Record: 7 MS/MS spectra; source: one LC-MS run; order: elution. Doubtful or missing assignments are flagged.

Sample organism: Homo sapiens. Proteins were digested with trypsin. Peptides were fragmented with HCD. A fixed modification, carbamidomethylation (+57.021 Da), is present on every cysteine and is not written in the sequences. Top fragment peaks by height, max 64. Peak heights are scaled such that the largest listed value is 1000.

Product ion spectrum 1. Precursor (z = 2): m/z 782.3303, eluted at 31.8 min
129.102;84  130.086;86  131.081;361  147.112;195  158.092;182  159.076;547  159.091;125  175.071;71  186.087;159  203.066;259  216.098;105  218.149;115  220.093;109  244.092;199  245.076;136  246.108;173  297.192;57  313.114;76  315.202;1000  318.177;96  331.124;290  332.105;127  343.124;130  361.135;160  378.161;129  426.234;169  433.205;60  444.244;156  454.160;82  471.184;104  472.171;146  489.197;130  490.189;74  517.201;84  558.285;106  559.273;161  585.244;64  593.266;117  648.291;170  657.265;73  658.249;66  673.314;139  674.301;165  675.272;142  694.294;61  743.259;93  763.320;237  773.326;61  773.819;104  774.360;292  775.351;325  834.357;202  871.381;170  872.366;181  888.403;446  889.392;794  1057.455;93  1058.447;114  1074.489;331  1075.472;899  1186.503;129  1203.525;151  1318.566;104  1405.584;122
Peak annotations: 147.112 (y1), 218.149 (y2), 315.202 (y3), 444.244 (y4), 559.273 (y5), 674.301 (y6), 775.351 (y7), 889.392 (y8), 1075.472 (y9), 1203.525 (y10), 1318.566 (y11), 1405.584 (y12), 159.076 (b2), 246.108 (b3), 361.135 (b4), 489.197 (b5), 675.272 (b6), 129.102 (y1-H2O), 130.086 (y1-NH3), 297.192 (y3-H2O), 426.234 (y4-H2O), 871.381 (y8-H2O), 1057.455 (y9-H2O), 1058.447 (y9-NH3), 1186.503 (y10-NH3), 593.266 (y10-H2O^2), 694.294 (y12-H2O^2), 343.124 (b4-H2O), 471.184 (b5-H2O), 472.171 (b5-NH3), 657.265 (b6-H2O), 658.249 (b6-NH3), 131.081 (a2), 773.326 (prec-H2O^2), 773.819 (prec-NH3^2), 175.071 (internal SD-CO), 203.066 (internal SD), 216.098 (internal NT), 244.092 (internal DQ), 245.076 (internal N[+0.9840]E), 313.114 (internal SDQ-H2O), 331.124 (internal SDQ), 517.201 (internal SDQW), 159.091 (immonium W)
Potential peptides:
1. SASDQWNTDN[+0.9840]EPAK, weak
2. SASDQWN[+0.9840]TDNEPAK, weak
The site of the modification is ambiguous.
Species: Homo sapiens

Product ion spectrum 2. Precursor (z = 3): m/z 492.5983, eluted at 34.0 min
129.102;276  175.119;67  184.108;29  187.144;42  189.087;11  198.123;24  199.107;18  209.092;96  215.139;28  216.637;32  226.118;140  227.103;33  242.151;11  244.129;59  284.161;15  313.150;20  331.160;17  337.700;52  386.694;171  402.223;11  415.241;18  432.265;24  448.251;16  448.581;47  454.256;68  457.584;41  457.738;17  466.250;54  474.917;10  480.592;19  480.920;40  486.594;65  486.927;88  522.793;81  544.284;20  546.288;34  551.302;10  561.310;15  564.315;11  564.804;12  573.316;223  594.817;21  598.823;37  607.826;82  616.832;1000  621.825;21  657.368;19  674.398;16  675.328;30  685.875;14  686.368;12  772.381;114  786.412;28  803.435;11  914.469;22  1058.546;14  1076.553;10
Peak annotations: 175.119 (y1), 432.265 (y3), 216.637 (y3^2), 561.310 (y4), 674.398 (y5), 337.700 (y5^2), 803.435 (y6), 402.223 (y6^2), 466.250 (y7^2), 522.793 (y8^2), 573.316 (y9^2), 616.832 (y10^2), 454.256 (y11^3), 244.129 (b2), 331.160 (b3), 415.241 (y3-NH3), 544.284 (y4-NH3), 657.368 (y5-NH3), 786.412 (y6-NH3), 914.469 (y7-NH3), 457.738 (y7-NH3^2), 564.315 (y9-H2O^2), 564.804 (y9-NH3^2), 607.826 (y10-H2O^2), 226.118 (b2-H2O), 227.103 (b2-NH3), 313.150 (b3-H2O), 486.594 (prec-H2O^3), 486.927 (prec-NH3^3), 187.144 (internal TL-CO), 189.087 (internal ST), 215.139 (internal TL), 242.151 (internal LQ)
Potential peptides:
1. DKSTLQEIETRR, very strong
Explained intensity: 68%; Backbone bonds with an ion: 10 of 11; Species: Homo sapiens; Order not shown by the fragments: T10-R11

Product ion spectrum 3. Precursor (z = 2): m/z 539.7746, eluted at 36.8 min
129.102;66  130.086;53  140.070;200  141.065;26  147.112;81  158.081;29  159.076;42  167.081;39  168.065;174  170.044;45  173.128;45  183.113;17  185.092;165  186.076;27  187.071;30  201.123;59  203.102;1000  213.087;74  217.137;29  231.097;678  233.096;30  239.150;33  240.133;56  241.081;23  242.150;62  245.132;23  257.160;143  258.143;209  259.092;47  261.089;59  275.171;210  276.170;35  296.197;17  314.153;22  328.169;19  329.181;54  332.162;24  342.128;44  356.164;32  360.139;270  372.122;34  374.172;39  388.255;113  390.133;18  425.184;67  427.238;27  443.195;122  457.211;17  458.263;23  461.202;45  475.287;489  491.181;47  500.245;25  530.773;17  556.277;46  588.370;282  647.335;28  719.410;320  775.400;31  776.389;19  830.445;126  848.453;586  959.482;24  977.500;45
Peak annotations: 147.112 (y1), 275.171 (y2), 388.255 (y3), 475.287 (y4), 588.370 (y5), 719.410 (y6), 848.453 (y7), 977.500 (y8), 231.097 (b2), 360.139 (b3), 491.181 (b4), 129.102 (y1-H2O), 130.086 (y1-NH3), 257.160 (y2-H2O), 258.143 (y2-NH3), 458.263 (y4-NH3), 830.445 (y7-H2O), 959.482 (y8-H2O), 213.087 (b2-H2O), 342.128 (b3-H2O), 203.102 (a2), 530.773 (prec-H2O^2), 173.128 (internal IS-CO), 183.113 (internal IS-H2O), 201.123 (internal IS), 217.137 (internal MI-CO), 233.096 (internal Q[+0.9840]M-CO), 241.081 (internal EQ[+0.9840]-H2O), 242.150 (internal IQ), 245.132 (internal MI), 259.092 (internal EQ[+0.9840]), 261.089 (internal Q[+0.9840]M), 314.153 (internal MIS-H2O), 329.181 (internal SIQ), 332.162 (internal MIS), 372.122 (internal EQ[+0.9840]M-H2O), 374.172 (internal Q[+0.9840]MI), 390.133 (internal EQ[+0.9840]M), 461.202 (internal Q[+0.9840]MIS)
Potential peptides:
1. TEQ[+0.9840]MISIQK, very strong
Explained intensity: 80%; Backbone bonds with an ion: 8 of 8; Species: Homo sapiens; Order not shown by the fragments: none

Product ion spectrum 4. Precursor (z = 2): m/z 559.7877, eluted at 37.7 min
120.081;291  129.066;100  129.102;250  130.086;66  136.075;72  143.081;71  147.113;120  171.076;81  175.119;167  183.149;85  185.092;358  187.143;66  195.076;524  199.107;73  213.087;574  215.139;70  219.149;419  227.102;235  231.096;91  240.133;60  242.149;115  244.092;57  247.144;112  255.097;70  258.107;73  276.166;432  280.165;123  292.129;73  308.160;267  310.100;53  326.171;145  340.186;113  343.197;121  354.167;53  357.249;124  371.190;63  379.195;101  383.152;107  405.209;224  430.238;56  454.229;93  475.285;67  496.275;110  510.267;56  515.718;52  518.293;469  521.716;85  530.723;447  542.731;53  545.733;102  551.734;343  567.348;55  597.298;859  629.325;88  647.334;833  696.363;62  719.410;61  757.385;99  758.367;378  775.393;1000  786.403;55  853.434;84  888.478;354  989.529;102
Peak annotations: 175.119 (y1), 276.166 (y2), 405.209 (y3), 518.293 (y4), 647.334 (y5), 775.393 (y6), 888.478 (y7), 989.529 (y8), 231.096 (b2), 629.325 (y5-H2O), 757.385 (y6-H2O), 758.367 (y6-NH3), 379.195 (y6-H2O^2), 213.087 (b2-H2O), 326.171 (b3-H2O), 454.229 (b4-H2O), 187.143 (internal TL-CO), 215.139 (internal TL), 242.149 (internal LQ), 258.107 (internal QE), 343.197 (internal TLQ), 371.190 (internal LQE)
Potential peptides:
1. [+42.0106]-STLQEIETR, very strong
Explained intensity: 47%; Backbone bonds with an ion: 8 of 8; Species: Homo sapiens; Order not shown by the fragments: none

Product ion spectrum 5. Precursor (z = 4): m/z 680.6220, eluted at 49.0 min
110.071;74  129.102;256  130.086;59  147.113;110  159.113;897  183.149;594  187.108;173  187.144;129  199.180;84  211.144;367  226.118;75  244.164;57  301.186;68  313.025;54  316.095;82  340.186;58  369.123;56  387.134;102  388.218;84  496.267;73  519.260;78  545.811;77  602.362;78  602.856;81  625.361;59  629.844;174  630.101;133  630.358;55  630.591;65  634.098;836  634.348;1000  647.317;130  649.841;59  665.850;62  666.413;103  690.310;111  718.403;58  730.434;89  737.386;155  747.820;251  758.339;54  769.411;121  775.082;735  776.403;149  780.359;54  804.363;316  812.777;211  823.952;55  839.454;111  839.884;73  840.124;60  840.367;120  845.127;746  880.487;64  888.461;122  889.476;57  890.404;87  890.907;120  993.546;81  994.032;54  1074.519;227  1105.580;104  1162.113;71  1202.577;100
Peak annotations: 147.113 (y1), 244.164 (y2), 301.186 (y3), 388.218 (y4), 519.260 (y5), 647.317 (y6), 888.461 (y8), 1074.519 (y10), 1202.577 (y11), 665.850 (y12^2), 1105.580 (y19^2), 737.386 (y19^3), 1162.113 (y20^2), 775.082 (y20^3), 812.777 (y21^3), 845.127 (y22^3), 634.098 (y22^4), 187.108 (b2), 129.102 (y1-H2O), 130.086 (y1-NH3), 758.339 (y7-NH3), 159.113 (a2), 183.149 (internal PI-CO), 211.144 (internal PI), 110.071 (immonium H), 634.348 (y22^4 iso1)
Potential peptides:
1. SVPIISHSRWLLKQGELQQMSGPK, very strong
Explained intensity: 67%; Backbone bonds with an ion: 14 of 23; Species: Homo sapiens; Order not shown by the fragments: S1-V2, S6-L12, G15-E16, L17-Q18

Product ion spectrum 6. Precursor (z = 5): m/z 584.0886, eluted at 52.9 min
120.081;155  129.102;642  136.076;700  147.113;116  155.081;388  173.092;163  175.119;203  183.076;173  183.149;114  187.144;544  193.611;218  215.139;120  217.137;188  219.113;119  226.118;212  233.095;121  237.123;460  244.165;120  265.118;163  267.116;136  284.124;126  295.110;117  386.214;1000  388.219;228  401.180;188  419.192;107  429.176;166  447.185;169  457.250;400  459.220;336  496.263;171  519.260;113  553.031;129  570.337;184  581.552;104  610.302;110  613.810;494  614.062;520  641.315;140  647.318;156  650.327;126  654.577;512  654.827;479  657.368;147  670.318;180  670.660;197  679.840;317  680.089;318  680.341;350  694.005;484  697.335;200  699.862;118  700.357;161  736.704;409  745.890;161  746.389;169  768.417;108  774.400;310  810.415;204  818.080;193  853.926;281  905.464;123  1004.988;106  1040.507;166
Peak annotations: 175.119 (y1), 386.214 (y3), 193.611 (y3^2), 457.250 (y4), 570.337 (y5), 657.368 (y6), 745.890 (y12^2), 810.415 (y13^2), 853.926 (y14^2), 641.315 (y16^3), 1004.988 (y17^2), 1040.507 (y18^2), 694.005 (y18^3), 736.704 (y19^3), 774.400 (y20^3), 818.080 (y21^3), 183.076 (b2-H2O), 284.124 (b3-H2O), 447.185 (b4-H2O), 173.092 (a2), 136.076 (immonium Y), 746.389 (y12^2 iso1)
Potential peptides:
1. EATYMLKASSQSEMKRWMTSLAPNR, very strong
Explained intensity: 39%; Backbone bonds with an ion: 14 of 24; Species: Homo sapiens; Order not shown by the fragments: E1-Y4, S10-Q11, M14-T19, P23-N24

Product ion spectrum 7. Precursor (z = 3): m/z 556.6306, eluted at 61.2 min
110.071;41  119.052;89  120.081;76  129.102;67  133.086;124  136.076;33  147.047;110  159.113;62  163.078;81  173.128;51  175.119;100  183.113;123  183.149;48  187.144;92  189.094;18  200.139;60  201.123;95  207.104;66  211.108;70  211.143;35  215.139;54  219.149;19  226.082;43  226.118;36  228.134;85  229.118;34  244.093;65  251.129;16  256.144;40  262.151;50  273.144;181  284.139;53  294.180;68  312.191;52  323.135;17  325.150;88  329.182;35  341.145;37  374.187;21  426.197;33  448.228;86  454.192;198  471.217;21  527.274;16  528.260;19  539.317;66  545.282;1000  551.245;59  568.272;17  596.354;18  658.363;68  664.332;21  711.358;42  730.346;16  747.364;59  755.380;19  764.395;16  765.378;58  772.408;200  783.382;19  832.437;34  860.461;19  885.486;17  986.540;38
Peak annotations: 175.119 (y1), 262.151 (y2), 448.228 (y3), 545.282 (y4), 273.144 (y4^2), 658.363 (y5), 772.408 (y6), 885.486 (y7), 986.540 (y8), 229.118 (b2), 783.382 (b7), 527.274 (y4-H2O), 528.260 (y4-NH3), 755.380 (y6-NH3), 211.108 (b2-H2O), 325.150 (b3-H2O), 454.192 (b4-H2O), 551.245 (b5-H2O), 664.332 (b6-H2O), 765.378 (b7-H2O), 201.123 (a2), 183.149 (internal PL-CO), 187.144 (internal LT-CO), 200.139 (internal LN-CO), 211.143 (internal PL), 215.139 (internal LT), 226.082 (internal NE-H2O), 228.134 (internal LN), 244.093 (internal NE), 256.144 (internal PW-CO), 284.139 (internal PW), 294.180 (internal PLT-H2O), 312.191 (internal PLT), 323.135 (internal NEP-H2O), 329.182 (internal TLN), 341.145 (internal NEP), 539.317 (internal PLTLN)
Potential peptides:
1. [+42.0106]-SVNEPLTLNIPWSR, very strong
Explained intensity: 72%; Backbone bonds with an ion: 9 of 13; Species: Homo sapiens; Order not shown by the fragments: S1-V2, N3-L6